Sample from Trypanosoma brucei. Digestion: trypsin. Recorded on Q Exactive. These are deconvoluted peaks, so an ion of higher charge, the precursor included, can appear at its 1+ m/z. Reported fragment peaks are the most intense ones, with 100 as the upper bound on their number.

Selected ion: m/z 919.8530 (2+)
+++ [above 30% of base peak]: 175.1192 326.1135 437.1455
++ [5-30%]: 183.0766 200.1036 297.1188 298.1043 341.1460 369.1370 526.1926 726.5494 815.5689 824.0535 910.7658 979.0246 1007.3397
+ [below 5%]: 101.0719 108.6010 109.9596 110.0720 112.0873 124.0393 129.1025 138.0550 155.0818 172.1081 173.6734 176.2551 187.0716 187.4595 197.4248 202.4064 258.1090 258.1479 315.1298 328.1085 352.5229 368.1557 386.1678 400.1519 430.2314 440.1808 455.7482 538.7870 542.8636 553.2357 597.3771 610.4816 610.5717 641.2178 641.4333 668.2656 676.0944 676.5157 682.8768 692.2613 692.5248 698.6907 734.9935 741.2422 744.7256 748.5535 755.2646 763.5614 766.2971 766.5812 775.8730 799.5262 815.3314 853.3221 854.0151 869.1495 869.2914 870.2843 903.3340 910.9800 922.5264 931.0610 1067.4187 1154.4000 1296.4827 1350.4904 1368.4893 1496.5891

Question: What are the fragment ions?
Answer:
175.1192 → y1 +R
326.1135 → y2 +C[+47.9847]
526.1926 → y4 +AE
641.2178 → y5 +D
755.2646 → y6 +N
870.2843 → y7 +D
1007.3397 → y8 +H
1154.4000 → y9 +F
200.1036 → b2 +QA
315.1298 → b3 +D
386.1678 → b4 +A
437.1455 → y3-18
183.0766 → b2-17
297.1188 → b3-18
298.1043 → b3-17
368.1557 → b4-18
369.1370 → b4-17
440.1808 → b5-17
553.2357 → b6-18
668.2656 → b7-17
815.3314 → b8-17
1067.4187 → b10-17
1296.4827 → b12-17
1496.5891 → b14-17
101.0719 → a1
172.1081 → a2
187.0716 → AD internal
258.1090 → ADA internal
110.0720 → immonium H
112.0873 → immonium R-17

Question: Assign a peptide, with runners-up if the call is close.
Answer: QADAANNFHDNDAEC[+47.9847]R
ID confidence: strong, 90%

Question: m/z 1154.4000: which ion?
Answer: You are looking at y9 at m/z 1154.4000, which corresponds to the last 9 residues (FHDNDAECR), charge 1+.

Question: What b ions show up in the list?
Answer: b2, b3 and b4.